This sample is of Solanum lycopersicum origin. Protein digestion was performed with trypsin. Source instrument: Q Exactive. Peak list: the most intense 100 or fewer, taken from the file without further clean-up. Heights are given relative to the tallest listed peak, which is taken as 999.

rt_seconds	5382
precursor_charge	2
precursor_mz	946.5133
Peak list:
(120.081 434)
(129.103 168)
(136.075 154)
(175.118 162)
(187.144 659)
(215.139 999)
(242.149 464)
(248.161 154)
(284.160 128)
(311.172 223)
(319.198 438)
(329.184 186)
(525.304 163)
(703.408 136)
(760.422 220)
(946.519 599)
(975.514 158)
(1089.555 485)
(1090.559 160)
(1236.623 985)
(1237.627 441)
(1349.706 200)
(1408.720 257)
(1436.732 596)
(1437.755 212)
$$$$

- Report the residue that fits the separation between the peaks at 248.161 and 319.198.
  Peak-to-peak difference 71.037; matches alanine (A), residue mass 71.037.

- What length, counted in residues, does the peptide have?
  Peptide length = 18 residues.

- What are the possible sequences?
  1) TLLQSIFNNTGGEVVATK (0.99)

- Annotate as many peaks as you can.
  - 215.139: b2
- 1236.623: y12
- 187.144: a2
- 1436.732: y14
- 1089.555: y11
- 242.149: int LQ
- 1237.627: y12 isotope
- 319.198: y3
- 120.081: imm. F
- 311.172: int LQS-H2O
- 760.422: y8
- 1349.706: y13
- 329.184: int LQS
- 129.103: y1-H2O
- 525.304: b5-H2O
- 1090.559: y11 isotope
- 975.514: y10
- 248.161: y2

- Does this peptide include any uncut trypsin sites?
  Zero missed sites.